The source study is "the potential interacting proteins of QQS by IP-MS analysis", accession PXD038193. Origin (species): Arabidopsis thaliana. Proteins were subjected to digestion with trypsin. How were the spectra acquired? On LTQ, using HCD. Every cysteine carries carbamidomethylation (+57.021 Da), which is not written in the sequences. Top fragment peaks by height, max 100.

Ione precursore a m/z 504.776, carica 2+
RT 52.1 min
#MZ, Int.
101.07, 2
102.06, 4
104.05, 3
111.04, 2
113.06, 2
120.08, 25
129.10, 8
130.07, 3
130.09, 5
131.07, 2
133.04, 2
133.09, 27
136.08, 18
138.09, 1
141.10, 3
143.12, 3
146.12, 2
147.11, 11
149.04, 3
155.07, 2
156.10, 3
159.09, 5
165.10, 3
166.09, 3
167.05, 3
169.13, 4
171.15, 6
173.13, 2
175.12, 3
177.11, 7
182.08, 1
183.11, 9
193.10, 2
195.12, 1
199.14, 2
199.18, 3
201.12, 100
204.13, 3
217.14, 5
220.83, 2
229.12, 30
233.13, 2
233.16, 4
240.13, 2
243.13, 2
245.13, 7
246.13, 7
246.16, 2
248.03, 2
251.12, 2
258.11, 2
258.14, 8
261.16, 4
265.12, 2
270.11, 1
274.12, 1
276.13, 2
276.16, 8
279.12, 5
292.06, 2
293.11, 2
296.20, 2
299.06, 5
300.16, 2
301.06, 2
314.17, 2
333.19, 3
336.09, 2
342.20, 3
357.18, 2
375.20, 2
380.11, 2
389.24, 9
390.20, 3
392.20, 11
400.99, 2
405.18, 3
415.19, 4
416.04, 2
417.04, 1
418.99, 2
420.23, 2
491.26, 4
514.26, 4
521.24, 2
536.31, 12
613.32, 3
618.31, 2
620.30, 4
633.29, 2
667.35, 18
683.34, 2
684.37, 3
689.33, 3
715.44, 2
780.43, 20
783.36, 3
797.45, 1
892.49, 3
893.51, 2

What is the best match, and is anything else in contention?
- DLLMFLEK	high

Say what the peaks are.
147.11 = y1+ | 389.24 = y3+ | 536.31 = y4+ | 667.35 = y5+ | 780.43 = y6+ | 893.51 = y7+ | 229.12 = b2+ | 342.20 = b3+ | 129.10 = y1-H2O+ | 130.09 = y1-NH3+ | 258.14 = y2-H2O+ | 201.12 = a2+ | 217.14 = LM-CO internal | 233.16 = FL-CO internal | 243.13 = LE internal | 245.13 = LM internal | 251.12 = MF-CO internal | 261.16 = FL internal | 279.12 = MF internal | 392.20 = LMF internal | 521.24 = MFLE internal | 102.06 = imm(E) | 104.05 = imm(M) | 120.08 = imm(F)

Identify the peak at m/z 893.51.
That's y7+ at m/z 893.51, in other words the last 7 residues (LLMFLEK), charge 1+.